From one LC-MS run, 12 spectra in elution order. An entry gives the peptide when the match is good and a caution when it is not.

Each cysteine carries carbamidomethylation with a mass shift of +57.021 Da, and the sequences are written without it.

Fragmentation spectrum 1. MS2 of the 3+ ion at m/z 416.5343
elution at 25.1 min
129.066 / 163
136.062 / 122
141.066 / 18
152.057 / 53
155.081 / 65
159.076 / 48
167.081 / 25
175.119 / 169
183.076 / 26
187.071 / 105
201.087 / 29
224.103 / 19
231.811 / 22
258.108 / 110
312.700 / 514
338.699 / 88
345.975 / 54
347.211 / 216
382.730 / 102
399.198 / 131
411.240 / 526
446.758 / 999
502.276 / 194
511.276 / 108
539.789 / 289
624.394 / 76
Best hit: AGEAGAS[Phospho]PPVRR (0.99)
Fragment assignments:
175.119 → y1
624.394 → y5
312.700 → y5^2
129.066 → b2
258.108 → b3
347.211 → y6-H3PO4^2
382.730 → y7-H3PO4^2
411.240 → y8-H3PO4^2
446.758 → y9-H3PO4^2
511.276 → y10-H3PO4^2
539.789 → y11-H3PO4^2
159.076 → int(GE-CO)
183.076 → int(EA-H2O)
187.071 → int(GE)
201.087 → int(EA)

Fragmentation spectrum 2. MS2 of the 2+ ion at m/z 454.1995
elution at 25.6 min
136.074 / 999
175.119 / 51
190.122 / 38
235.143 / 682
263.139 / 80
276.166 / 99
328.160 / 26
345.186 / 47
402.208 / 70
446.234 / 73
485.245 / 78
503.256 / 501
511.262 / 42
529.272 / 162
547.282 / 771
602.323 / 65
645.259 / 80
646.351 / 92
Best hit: YVTTS[Phospho]TR (0.80); else YVTT[Phospho]STR (0.10)
The fragments leave the site open.
Fragment assignments (best match):
175.119 → y1
276.166 → y2
645.259 → y5
263.139 → b2
345.186 → y3-H3PO4
446.234 → y4-H3PO4
547.282 → y5-H3PO4
646.351 → y6-H3PO4
235.143 → a2
136.074 → Y immonium

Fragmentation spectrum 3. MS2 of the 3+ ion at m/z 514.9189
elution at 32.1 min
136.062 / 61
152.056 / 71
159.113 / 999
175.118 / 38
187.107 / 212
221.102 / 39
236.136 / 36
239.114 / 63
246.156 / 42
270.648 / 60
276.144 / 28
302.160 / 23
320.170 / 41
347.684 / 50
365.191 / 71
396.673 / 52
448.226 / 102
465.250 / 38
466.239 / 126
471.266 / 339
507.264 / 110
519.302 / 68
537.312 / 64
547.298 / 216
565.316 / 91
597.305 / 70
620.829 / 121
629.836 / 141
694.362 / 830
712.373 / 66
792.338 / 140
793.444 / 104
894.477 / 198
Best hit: SVAGVHTVPGS[Phospho]PQAR (0.99)
Fragment assignments:
175.118 → y1
246.156 → y2
471.266 → y4
236.136 → y4^2
792.338 → y7
396.673 → y7^2
187.107 → b2
270.648 → y5-H3PO4^2
597.305 → y6-H3PO4
694.362 → y7-H3PO4
347.684 → y7-H3PO4^2
894.477 → y9-H3PO4
629.836 → y13-H3PO4^2
159.113 → a2
221.102 → int(HT-H2O)
239.114 → int(HT)
365.191 → int(AGVH)

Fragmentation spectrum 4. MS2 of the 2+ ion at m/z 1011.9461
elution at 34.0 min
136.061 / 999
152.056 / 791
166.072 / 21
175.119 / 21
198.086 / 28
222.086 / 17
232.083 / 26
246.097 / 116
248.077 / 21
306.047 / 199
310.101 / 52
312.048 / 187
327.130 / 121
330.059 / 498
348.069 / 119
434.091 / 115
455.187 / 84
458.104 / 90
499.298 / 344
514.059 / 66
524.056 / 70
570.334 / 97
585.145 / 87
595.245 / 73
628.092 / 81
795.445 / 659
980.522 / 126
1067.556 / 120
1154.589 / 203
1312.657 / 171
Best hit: S[Phospho]QEQSASASSGQPQAPLNR (0.98)
Fragment assignments:
175.119 → y1
499.298 → y4
570.334 → y5
795.445 → y7
980.522 → y9
1067.556 → y10
1154.589 → y11
1312.657 → y13
198.086 → b2-H3PO4
327.130 → b3-H3PO4
455.187 → b4-H3PO4

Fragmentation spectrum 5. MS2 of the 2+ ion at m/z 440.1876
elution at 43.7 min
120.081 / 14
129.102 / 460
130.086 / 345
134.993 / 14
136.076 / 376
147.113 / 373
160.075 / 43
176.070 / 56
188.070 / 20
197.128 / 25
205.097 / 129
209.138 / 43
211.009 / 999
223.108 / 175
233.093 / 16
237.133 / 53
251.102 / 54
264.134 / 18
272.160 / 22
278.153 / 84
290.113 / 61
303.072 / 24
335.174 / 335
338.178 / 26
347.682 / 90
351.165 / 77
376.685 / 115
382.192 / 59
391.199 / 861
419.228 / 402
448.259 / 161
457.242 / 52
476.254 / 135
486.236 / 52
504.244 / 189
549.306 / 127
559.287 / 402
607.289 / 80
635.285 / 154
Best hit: S[Phospho]YTLGMK (0.98)
Fragment assignments:
147.113 → y1
278.153 → y2
335.174 → y3
448.259 → y4
549.306 → y5
129.102 → y1-H2O
130.086 → y1-NH3
347.682 → y6-H2O^2
233.093 → b2-H3PO4
504.244 → b5-H3PO4
635.285 → b6-H3PO4
303.072 → a2
391.199 → precursor-H3PO4^2
272.160 → int(TLG)
136.076 → Y immonium

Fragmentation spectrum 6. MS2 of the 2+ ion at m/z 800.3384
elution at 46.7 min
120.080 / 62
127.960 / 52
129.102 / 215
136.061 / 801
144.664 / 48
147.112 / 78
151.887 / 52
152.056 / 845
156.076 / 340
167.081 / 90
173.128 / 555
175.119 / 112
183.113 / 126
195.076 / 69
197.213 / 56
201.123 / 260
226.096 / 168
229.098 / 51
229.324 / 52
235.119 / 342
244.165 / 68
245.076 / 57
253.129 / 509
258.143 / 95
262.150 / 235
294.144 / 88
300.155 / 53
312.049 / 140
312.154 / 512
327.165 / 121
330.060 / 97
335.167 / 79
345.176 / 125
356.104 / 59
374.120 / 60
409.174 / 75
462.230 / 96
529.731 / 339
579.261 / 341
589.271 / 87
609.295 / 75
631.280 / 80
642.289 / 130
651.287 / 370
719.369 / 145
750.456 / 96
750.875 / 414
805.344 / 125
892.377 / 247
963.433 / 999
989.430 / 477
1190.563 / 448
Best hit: SLGSVS[Phospho]PSSSGFSSPH (0.99)
Fragment assignments:
156.076 → y1
253.129 → y2
631.280 → y6
805.344 → y8
892.377 → y9
989.430 → y10
201.123 → b2
258.143 → b3
345.176 → b4
235.119 → y2-H2O
529.731 → y11-H3PO4^2
579.261 → y12-H3PO4^2
651.287 → y14-H3PO4^2
183.113 → b2-H2O
327.165 → b4-H2O
173.128 → a2
120.080 → F immonium

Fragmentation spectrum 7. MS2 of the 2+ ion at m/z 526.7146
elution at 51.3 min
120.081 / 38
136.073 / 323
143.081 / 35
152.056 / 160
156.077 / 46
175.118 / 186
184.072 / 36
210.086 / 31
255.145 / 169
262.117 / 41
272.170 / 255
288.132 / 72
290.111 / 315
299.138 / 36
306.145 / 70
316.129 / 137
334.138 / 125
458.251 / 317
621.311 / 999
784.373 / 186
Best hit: S[Phospho]TYYWPR (0.75); else ST[Phospho]YYWPR (0.25)
The fragments leave the site open.
Fragment assignments (best match):
175.118 → y1
272.170 → y2
458.251 → y3
621.311 → y4
784.373 → y5
255.145 → y2-NH3
334.138 → b3-H3PO4
136.073 → Y immonium

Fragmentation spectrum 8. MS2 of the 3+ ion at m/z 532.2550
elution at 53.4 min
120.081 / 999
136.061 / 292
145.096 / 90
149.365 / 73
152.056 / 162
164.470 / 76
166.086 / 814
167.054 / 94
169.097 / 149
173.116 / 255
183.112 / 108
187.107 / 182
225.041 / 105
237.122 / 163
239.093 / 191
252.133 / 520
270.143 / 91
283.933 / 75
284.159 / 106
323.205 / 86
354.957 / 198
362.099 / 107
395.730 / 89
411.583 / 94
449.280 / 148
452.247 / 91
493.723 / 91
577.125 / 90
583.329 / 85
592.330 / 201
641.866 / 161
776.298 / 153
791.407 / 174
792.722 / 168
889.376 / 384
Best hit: HKS[Phospho]DVEIPATVTAF (0.85); else none of these (0.15)
Fragment assignments:
166.086 → y1
237.122 → y2
776.298 → b6
889.376 → b7
493.723 → b8^2
791.407 → b7-H3PO4
169.097 → int(PA)
252.133 → int(PAT-H2O)
270.143 → int(PAT)
120.081 → F immonium

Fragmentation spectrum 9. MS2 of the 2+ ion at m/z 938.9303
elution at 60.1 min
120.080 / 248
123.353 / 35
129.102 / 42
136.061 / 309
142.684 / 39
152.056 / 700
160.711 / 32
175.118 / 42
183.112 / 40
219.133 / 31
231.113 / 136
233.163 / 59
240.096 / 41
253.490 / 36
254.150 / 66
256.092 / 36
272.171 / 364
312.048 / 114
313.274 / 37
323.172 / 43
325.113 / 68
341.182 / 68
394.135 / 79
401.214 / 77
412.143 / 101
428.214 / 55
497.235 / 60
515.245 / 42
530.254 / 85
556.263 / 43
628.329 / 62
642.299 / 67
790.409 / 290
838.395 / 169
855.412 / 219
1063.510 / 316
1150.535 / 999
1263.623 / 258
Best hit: LS[Phospho]ASSSISSADLFEEPR at M+1 (0.40); else LSAS[Phospho]SSISSADLFEEPR at M+1 (0.30); else LSASS[Phospho]SISSADLFEEPR at M+1 (0.10); else LSASSS[Phospho]ISSADLFEEPR at M+1 (0.10)
The fragments leave the site open.
Fragment assignments (best match):
175.118 → y1
272.171 → y2
401.214 → y3
530.254 → y4
790.409 → y6
1063.510 → y9
1150.535 → y10
1263.623 → y11
183.112 → b2-H3PO4
254.150 → b3-H3PO4
341.182 → b4-H3PO4
428.214 → b5-H3PO4
515.245 → b6-H3PO4
628.329 → b7-H3PO4
120.080 → F immonium

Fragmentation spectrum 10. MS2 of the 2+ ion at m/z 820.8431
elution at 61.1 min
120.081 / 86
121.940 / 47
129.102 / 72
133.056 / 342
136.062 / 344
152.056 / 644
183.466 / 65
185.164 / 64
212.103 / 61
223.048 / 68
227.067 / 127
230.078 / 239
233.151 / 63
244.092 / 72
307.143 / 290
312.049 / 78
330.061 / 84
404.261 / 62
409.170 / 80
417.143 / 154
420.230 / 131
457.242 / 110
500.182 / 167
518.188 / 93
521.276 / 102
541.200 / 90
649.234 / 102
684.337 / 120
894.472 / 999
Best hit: SMS[Phospho]ETMPLYTLCK (0.45); else S[Phospho]MSETMPLYTLCK (0.30); else SMSET[Phospho]MPLYTLCK (0.25)
The fragments leave the site open.
Fragment assignments (best match):
307.143 → y2
420.230 → y3
521.276 → y4
684.337 → y5
894.472 → y7
129.102 → y1-H2O
417.143 → b4-H3PO4
518.188 → b5-H3PO4
649.234 → b6-H3PO4

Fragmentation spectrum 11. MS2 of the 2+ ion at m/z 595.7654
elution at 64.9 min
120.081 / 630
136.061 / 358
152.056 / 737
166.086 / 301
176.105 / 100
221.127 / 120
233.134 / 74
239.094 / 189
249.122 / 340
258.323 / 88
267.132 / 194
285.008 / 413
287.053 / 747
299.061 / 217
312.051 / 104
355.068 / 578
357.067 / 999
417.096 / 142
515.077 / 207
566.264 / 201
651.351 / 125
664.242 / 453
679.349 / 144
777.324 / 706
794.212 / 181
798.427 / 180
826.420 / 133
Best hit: RGS[Phospho]GPEIFTF (0.90)
Fragment assignments:
166.086 → y1
267.132 → y2
664.242 → b6
777.324 → b7
249.122 → y2-H2O
566.264 → b6-H3PO4
679.349 → b7-H3PO4
826.420 → b8-H3PO4
120.081 → F immonium

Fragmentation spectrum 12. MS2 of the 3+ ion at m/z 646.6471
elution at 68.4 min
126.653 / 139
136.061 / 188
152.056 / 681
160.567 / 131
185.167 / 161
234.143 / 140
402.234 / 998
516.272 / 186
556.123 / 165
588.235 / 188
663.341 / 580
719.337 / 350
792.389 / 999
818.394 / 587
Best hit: SS[Phospho]PGPDTLVVLEFNPASK (0.65); else S[Phospho]SPGPDTLVVLEFNPASK (0.15); else SSPGPDT[Phospho]LVVLEFNPASK (0.10)
The fragments leave the site open.
Fragment assignments (best match):
234.143 → y2
402.234 → y4
516.272 → y5
663.341 → y6
792.389 → y7

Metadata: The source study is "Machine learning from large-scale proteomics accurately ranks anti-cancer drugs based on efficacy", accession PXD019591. Source species: Homo sapiens. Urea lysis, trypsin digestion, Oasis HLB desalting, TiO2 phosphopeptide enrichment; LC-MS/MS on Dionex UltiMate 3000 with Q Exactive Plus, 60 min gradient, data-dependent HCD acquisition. Recorded for this sample: material: cancer cell line. The sample was digested using trypsin. Measured on Q Exactive Plus.